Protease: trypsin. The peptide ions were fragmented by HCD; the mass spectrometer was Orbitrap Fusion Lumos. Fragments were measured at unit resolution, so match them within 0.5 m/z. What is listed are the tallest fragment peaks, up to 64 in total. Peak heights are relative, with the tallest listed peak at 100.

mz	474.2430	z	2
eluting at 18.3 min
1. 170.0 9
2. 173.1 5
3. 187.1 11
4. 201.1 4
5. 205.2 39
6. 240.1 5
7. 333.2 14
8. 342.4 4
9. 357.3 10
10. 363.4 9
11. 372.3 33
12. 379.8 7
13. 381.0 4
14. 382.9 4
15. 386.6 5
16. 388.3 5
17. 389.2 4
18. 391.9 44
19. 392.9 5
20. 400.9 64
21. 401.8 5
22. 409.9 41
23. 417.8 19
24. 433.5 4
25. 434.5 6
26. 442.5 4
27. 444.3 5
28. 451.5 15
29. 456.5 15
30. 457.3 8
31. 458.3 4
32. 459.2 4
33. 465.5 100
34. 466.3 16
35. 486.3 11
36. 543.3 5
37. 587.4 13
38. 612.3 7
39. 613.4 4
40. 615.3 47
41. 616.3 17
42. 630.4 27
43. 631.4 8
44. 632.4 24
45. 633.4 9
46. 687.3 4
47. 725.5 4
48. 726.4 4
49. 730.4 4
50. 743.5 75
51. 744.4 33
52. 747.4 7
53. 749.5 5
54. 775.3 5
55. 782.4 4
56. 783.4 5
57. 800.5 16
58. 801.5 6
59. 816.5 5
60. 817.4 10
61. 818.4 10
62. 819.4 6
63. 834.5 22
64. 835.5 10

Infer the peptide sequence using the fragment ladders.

The precursor at m/z 474.2430, charge 2+, has a neutral mass of 946.471 Da.

With water plus a proton (19.018) as the starting point, the y ladder from the C-terminus reads:
y 205.2: +186.2 = tentatively W, or A + D, or E + G, or S + V, order unknown
y 333.2: +128.0 = K/Q
y 747.4: +414.2 = a gap, not read here
y 834.5: +87.1 = S
MH+ exceeds the last y ion by 113.0, corresponding to L/I

The b ladder begins at 1.007 (a proton) and is read from the N-terminus:
b2 201.1: +200.1 = tentatively A + E, or C + P, or L/I + S, or T + V, order unknown
b3 357.3: +156.2 = R
b4 486.3: +129.0 = E
b5 615.3: +129.0 = E
b6 743.5: +128.2 = K/Q
b7 800.5: +57.0 = G
Step from the last b ion to MH+ less water: 129.0 = E

The match is the peptide LSREEKGE. Its calculated mass is 946.472 Da. The masses do not tell L from I or K from Q, so that choice is not read from the ladders.

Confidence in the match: 0.99
Identified fragments: 187.1 (y2-H2O) | 201.1 (b2) | 205.2 (y2) | 333.2 (y3) | 357.3 (b3) | 372.3 (b6^2) | 400.9 (b7^2) | 417.8 (y7^2) | 444.3 (y4-H2O) | 465.5 (p-H2O^2) | 486.3 (b4) | 587.4 (a5) | 615.3 (b5) | 616.3 (b5 M+1) | 725.5 (b6-H2O) | 726.4 (b6-NH3) | 730.4 (y6-NH3) | 743.5 (b6) | 744.4 (b6 M+1) | 747.4 (y6) | 782.4 (b7-H2O) | 783.4 (b7-NH3) | 800.5 (b7) | 801.5 (b7 M+1) | 816.5 (y7-H2O) | 817.4 (y7-NH3) | 834.5 (y7) | 835.5 (y7 M+1)